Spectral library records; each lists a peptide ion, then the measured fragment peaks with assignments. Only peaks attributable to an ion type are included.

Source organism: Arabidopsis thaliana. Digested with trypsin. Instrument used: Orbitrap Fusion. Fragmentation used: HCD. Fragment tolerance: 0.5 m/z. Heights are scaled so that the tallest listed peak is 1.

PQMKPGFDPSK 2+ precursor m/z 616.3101
1006.5=0.407 <y9+>; 902.4=0.157 <b8+ isotope>; 901.5=0.474 <b8+>; 875.6=0.206 <y8+>; 748.4=0.336 <y7+ isotope>; 747.3=1.000 <y7+>; 485.3=0.231 <b4+>; 357.3=0.221 <b3+>;
331.3=0.895 <y3+>; 234.2=0.323 <y2+>; 226.1=0.927 <b2+>
How sure: firm, 99%